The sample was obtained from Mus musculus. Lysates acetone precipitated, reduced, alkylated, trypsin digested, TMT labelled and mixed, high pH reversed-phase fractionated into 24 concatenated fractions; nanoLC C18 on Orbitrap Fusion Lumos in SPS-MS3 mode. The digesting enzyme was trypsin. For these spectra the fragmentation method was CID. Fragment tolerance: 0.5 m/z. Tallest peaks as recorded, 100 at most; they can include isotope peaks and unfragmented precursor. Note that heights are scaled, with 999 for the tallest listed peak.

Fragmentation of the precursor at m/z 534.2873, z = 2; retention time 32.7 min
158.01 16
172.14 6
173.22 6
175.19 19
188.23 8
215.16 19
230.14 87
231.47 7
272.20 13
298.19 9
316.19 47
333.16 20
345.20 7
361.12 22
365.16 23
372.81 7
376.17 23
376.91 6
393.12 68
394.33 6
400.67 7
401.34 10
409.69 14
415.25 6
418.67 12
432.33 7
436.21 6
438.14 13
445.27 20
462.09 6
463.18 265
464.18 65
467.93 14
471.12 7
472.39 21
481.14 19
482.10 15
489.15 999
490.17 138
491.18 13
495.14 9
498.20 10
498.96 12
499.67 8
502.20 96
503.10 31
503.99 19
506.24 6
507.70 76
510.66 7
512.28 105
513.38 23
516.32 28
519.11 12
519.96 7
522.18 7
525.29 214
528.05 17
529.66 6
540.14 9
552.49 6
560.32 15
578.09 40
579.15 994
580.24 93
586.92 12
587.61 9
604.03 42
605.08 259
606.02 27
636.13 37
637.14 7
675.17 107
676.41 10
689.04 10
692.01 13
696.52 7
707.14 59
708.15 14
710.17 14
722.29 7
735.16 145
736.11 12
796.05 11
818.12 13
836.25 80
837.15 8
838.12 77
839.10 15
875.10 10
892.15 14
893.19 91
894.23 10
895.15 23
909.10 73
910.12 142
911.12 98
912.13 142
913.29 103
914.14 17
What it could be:
- (tmt)-YADGVTGR 0.99
Modifications: a TMT 6/10/11-plex tag on the N-terminus | Chemical formula: C43[13C]4H75N12[15N]O15 | Precursor error: -0.9 ppm | Share of listed intensity explained: 56% | Cleavages seen: 7 of 7 | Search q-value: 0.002 | Protein: Glutamate receptor ionotropic, NMDA 1 (Grin1, P35438) | Protein's organism: Mus musculus | Order not shown by the fragments: none
What each peak is: y5 489.15, y6 604.03, y7 675.17, b1 393.12, b2 464.18, b3 579.15, b4 636.13, b5 735.16, b6 836.25, b7 893.19, a1 365.16, parent-H2O²⁺ 525.29, y5 M+1 490.17, b3 M+1 580.24, b4 M+1 637.14, b5 M+1 736.11, b6 M+1 837.15, b7 M+1 894.23